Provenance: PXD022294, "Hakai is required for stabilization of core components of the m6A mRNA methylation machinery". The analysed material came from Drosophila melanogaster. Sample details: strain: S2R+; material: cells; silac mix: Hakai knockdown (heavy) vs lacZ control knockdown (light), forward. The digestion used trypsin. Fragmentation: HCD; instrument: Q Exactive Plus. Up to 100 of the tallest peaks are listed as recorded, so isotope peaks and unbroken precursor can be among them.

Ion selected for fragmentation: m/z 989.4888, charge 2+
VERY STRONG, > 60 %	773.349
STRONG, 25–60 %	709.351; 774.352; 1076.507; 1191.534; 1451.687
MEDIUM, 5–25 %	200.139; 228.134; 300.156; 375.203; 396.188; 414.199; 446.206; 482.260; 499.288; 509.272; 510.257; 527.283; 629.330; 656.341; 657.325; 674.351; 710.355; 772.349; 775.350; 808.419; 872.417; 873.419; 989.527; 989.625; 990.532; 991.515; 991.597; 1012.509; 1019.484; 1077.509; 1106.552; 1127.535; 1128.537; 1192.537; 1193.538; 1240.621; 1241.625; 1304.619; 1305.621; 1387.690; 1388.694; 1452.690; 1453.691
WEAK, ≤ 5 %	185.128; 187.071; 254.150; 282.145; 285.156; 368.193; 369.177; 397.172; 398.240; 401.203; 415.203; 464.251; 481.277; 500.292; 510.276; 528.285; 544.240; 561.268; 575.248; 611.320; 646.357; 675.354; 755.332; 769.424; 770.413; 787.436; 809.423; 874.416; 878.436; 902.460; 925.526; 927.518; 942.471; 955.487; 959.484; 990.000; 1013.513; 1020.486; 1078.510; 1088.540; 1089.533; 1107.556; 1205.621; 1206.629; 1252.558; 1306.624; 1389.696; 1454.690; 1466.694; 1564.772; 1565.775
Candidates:
1. EGINIFLDGFVPTENM[Oxidation]R[Label:13C(6)15N(4)] [99%]
PTMs: oxidation on M16 and a heavy SILAC label on R17
Error: +4.5 ppm
Intensity explained: 86%
Bonds covered: 13 of 16
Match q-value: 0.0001
Protein: Protein Pixie (pix, Q9VSS1)
Position in protein: 315-331
Measured neutral mass: 1976.963 Da
Order taken from the database: E1-G2, P12-T13, N15-M16
Labelled peaks: 185.128 [y1+], 187.071 [b2+], 200.139 [internal-IN-CO], 228.134 [internal-IN], 282.145 [b3-H2O+], 285.156 [internal-GIN], 300.156 [b3+], 375.203 [internal-NIF], 396.188 [b4-H2O+], 397.172 [b4-NH3+], 398.240 [internal-GINI], 414.199 [b4+], 415.203 [b4+ isotope], 446.206 [y3+], 499.288 [a5+], 500.292 [a5+ isotope], 509.272 [b5-H2O+], 510.257 [b5-NH3+], 510.276 [b5-H2O+ isotope], 527.283 [b5+], 528.285 [b5+ isotope], 575.248 [y4+], 646.357 [a6+], 656.341 [b6-H2O+], 657.325 [b6-NH3+], 674.351 [b6+], 675.354 [b6+ isotope], 709.351 [y6-CH4SO+], 710.355 [y6-CH4SO+ isotope], 755.332 [y6-H2O+], 769.424 [b7-H2O+], 770.413 [b7-NH3+], 773.349 [y6+], 774.352 [y6+ isotope], 775.350 [y6+ 2nd isotope], 787.436 [b7+], 808.419 [y7-CH4SO+], 809.423 [y7-CH4SO+ isotope], 872.417 [y7+], 873.419 [y7+ isotope], 874.416 [y7+ 2nd isotope], 902.460 [b8+], 955.487 [y8-CH4SO+], 959.484 [b9+], 1012.509 [y9-CH4SO+], 1013.513 [y9-CH4SO+ isotope], 1019.484 [y8+], 1020.486 [y8+ isotope], 1076.507 [y9+], 1077.509 [y9+ isotope], 1078.510 [y9+ 2nd isotope], 1088.540 [b10-H2O+], 1089.533 [b10-NH3+], 1106.552 [b10+], 1107.556 [b10+ isotope], 1127.535 [y10-CH4SO+], 1128.537 [y10-CH4SO+ isotope], 1191.534 [y10+], 1192.537 [y10+ isotope], 1193.538 [y10+ 2nd isotope], 1205.621 [b11+], 1206.629 [b11+ isotope], 1240.621 [y11-CH4SO+], 1241.625 [y11-CH4SO+ isotope], 1304.619 [y11+], 1305.621 [y11+ isotope], 1306.624 [y11+ 2nd isotope], 1387.690 [y12-CH4SO+], 1388.694 [y12-CH4SO+ isotope], 1389.696 [y12-CH4SO+ 2nd isotope], 1451.687 [y12+], 1452.690 [y12+ isotope], 1453.691 [y12+ 2nd isotope], 1454.690 [y12+ 3rd isotope], 1564.772 [y13+], 1565.775 [y13+ isotope]